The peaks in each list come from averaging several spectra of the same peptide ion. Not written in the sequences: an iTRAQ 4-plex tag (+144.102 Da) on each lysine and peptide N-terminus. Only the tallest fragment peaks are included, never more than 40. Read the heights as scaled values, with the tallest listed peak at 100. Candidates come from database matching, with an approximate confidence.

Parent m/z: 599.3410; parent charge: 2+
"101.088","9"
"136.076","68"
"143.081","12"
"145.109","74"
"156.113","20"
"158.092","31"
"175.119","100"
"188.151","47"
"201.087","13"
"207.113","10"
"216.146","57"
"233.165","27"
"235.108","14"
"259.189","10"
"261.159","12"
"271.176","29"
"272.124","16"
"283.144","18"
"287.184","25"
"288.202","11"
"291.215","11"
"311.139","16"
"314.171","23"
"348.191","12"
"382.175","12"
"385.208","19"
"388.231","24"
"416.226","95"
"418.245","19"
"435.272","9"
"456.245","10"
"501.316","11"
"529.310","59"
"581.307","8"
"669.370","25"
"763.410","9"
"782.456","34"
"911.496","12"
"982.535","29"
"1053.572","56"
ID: AAELAYFLR (prob. 99%)
Mods: only the fixed ones
Intensity explained: 88%
From protein: Photosystem I assembly protein Ycf4 (ycf4, P56788)
Residues: 170-178
Species: Arabidopsis thaliana
Stretches of unproven order: A5-Y6
Assigned peaks:
"101.088","9" ?
"136.076","68" immonium Y
"143.081","12" ?
"145.109","74" tag ion
"156.113","20" ?
"158.092","31" y1-NH3
"175.119","100" y1
"188.151","47" a1
"201.087","13" AE internal
"207.113","10" AY-CO internal
"216.146","57" b1
"233.165","27" FL-CO internal
"235.108","14" AY internal
"259.189","10" a2
"261.159","12" FL internal
"271.176","29" y2-NH3
"272.124","16" ?
"283.144","18" YF-CO internal
"287.184","25" b2
"288.202","11" y2
"291.215","11" ?
"311.139","16" YF internal
"314.171","23" AEL internal
"348.191","12" LAY internal
"382.175","12" AYF internal
"385.208","19" AELA internal
"388.231","24" a3
"416.226","95" b3
"418.245","19" y3-NH3
"435.272","9" y3
"456.245","10" ?
"501.316","11" a4
"529.310","59" b4
"581.307","8" y4-NH3
"669.370","25" y5
"763.410","9" b6
"782.456","34" y6
"911.496","12" y7
"982.535","29" y8
"1053.572","56" ?

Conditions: The sample was prepared from Arabidopsis thaliana. Fragment ions were generated by HCD.